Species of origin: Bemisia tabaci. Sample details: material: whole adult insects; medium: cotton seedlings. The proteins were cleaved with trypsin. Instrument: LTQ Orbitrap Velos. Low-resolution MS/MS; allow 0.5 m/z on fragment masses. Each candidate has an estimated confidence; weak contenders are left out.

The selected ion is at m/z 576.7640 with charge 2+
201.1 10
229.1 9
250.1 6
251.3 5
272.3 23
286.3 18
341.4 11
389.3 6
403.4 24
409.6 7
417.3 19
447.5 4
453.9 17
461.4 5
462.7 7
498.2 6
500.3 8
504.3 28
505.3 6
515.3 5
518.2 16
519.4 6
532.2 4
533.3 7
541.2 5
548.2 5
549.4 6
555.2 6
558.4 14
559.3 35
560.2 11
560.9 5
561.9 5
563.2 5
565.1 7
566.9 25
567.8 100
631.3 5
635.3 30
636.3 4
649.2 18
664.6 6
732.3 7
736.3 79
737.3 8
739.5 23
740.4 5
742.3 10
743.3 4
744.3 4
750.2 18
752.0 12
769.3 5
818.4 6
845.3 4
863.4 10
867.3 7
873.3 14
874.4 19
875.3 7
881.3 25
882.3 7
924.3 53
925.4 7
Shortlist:
- DLGMTMTMPR: 99%
Mods: none
Molecular formula: C46H81N13O15S3
Calculated monoisotopic mass: 1151.5137 Da
Error: -0.2 ppm
Matched intensity: 64%
Species: Bemisia tabaci
Order taken from the database: D1-L2, P9-R10
Assignments:
m/z 201.1: a2
m/z 229.1: b2
m/z 272.3: y2
m/z 286.3: b3
m/z 389.3: a4
m/z 403.4: y3
m/z 417.3: b4
m/z 453.9: y8-H2O²⁺
m/z 500.3: b5-H2O
m/z 504.3: y4
m/z 505.3: y4 13C
m/z 518.2: b5
m/z 567.8: precursor-H2O²⁺
m/z 631.3: b6-H2O
m/z 635.3: y5
m/z 636.3: y5 13C
m/z 649.2: b6
m/z 732.3: b7-H2O
m/z 736.3: y6
m/z 737.3: y6 13C
m/z 750.2: b7
m/z 863.4: b8-H2O
m/z 867.3: y7
m/z 881.3: b8
m/z 882.3: b8 13C
m/z 924.3: y8
m/z 925.4: y8 13C